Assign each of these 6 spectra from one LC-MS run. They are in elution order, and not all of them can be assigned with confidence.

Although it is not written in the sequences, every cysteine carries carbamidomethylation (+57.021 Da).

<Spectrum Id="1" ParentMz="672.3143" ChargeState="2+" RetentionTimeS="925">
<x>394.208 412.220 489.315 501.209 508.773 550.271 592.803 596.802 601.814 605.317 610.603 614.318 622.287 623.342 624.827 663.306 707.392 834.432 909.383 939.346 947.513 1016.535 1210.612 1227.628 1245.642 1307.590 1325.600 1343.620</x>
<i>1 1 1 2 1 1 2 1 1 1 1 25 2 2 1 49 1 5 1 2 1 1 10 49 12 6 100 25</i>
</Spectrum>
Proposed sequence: QTS(ph)IETDRVSK
Reliability: probable, 95%
Chemical formula: C51H91N16O24P
Source protein: Rab5 GDP/GTP exchange factor (RABGEF1, Q9UJ41)
Organism: Homo sapiens
Assignments: 489.315 (y4+), 834.432 (y7+), 947.513 (y8+), 1016.535 (y9-H3PO4+), 508.773 (y9-H3PO4++), 412.220 (b4-H3PO4+), 550.271 (b10-H3PO4++), 663.306 (p-H2O++), 1343.620 (p+)

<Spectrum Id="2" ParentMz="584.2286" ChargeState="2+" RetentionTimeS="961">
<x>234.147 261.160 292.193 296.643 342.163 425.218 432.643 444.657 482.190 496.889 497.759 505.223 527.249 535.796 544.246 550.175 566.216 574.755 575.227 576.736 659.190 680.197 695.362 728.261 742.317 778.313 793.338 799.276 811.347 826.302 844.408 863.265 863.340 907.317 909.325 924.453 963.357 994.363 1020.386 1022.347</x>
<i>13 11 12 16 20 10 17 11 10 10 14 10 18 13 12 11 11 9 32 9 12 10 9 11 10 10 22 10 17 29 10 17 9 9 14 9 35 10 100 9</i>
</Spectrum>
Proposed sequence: FGHYY(ph)DASK
Reliability: probable, 95%
Chemical formula: C51H67N12O18P
Source protein: Elongator complex protein 4 (ELP4, Q96EB1)
Organism: Homo sapiens
Assignments: 234.147 (y2+), 826.302 (y6+), 963.357 (y7+), 482.190 (y7++), 1020.386 (y8+), 505.223 (b4+), 863.265 (b6+), 575.227 (p-H2O++), 659.190 (internal HYY(ph)D)

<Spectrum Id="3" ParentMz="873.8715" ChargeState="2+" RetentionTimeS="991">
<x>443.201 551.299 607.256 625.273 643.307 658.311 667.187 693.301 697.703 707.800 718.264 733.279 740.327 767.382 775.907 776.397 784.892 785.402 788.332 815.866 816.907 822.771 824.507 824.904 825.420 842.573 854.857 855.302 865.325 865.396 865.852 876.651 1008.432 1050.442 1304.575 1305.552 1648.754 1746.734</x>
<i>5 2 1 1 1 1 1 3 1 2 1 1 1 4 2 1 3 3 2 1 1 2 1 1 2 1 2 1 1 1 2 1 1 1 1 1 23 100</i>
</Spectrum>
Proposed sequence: RGNDPLTS(ph)S(ph)PGRSSR
Reliability: outside chance, 15%
Other possibilities: RGNDPLTSS(ph)PGRSS(ph)R (outside chance, 10%); RGNDPLTSS(ph)PGRS(ph)SR (outside chance, 10%); RGNDPLT(ph)SS(ph)PGRSSR (outside chance, 5%)
The peaks do not settle the modification site.
Assignments (first sequence): 443.201 (b4+), 1746.734 (p+)

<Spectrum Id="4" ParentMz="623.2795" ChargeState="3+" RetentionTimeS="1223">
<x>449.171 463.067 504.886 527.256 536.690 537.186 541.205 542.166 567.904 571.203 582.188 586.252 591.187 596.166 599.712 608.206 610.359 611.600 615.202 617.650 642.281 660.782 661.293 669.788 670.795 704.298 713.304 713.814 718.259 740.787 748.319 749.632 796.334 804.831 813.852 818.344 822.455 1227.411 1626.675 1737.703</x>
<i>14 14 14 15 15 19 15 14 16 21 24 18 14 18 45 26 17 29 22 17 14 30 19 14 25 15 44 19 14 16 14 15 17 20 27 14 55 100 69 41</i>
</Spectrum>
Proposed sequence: IQNSSGTDY(ph)PDIHAAAK
Reliability: probable, 90%
Chemical formula: C76H119N22O31P
Source protein: Kinetochore-associated protein 1 (KNTC1, P50748)
Organism: Homo sapiens
Assignments: 610.359 (y6+), 822.455 (y8+), 669.788 (y12++), 713.304 (y13++), 504.886 (y14+++), 1626.675 (y15+), 813.852 (y15++), 660.782 (y12-H2O++), 704.298 (y13-H2O++), 748.319 (y14-NH3++), 804.831 (y15-H2O++), 1737.703 (y16-NH3+)

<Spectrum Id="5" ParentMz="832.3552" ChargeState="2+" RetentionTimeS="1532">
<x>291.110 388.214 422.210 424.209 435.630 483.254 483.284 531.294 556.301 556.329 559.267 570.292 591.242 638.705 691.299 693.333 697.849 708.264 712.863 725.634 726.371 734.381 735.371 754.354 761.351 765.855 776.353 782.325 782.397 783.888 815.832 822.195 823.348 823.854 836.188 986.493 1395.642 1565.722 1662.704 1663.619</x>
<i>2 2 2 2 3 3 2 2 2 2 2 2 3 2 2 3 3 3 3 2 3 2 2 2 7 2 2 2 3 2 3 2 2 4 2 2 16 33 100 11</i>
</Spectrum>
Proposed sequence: TS(ph)PSKS(ph)PFLHSGMK
Reliability: favoured, 65%
Other possibilities: T(ph)SPSKS(ph)PFLHSGMK (outside chance, 15%)
The peaks do not settle the modification site.
Assignments (first sequence): 422.210 (y4+), 559.267 (y5+), 1395.642 (y12+), 483.254 (b5-H3PO4+), 823.348 (p-H2O++), 823.854 (p-NH3++)

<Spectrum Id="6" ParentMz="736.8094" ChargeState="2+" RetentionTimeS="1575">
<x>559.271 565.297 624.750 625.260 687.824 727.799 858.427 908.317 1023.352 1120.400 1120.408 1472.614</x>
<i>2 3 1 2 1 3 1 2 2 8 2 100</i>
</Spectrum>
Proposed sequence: (pyro)-QIKPDMETY(ph)ER
Reliability: probable, 85%
Chemical formula: C60H94N15O24PS
Source protein: Pre-mRNA-splicing factor SYF2 (SYF2, O95926)
Organism: Homo sapiens
Assignments: 908.317 (y6+), 1023.352 (y7+), 1120.400 (y8+), 624.750 (y9++), 565.297 (b5+), 687.824 (p-H3PO4++), 727.799 (p-H2O++), 1472.614 (p+)

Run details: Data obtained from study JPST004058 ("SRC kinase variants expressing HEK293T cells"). The origin of the sample is Homo sapiens. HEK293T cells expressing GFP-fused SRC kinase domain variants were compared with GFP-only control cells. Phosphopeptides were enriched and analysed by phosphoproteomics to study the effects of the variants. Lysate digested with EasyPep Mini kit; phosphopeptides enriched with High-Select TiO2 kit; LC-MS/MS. Sample details: strain: HEK293T; material: cell lysate; extract: TiO2 phosphopeptide enrichment. For digestion, trypsin was used.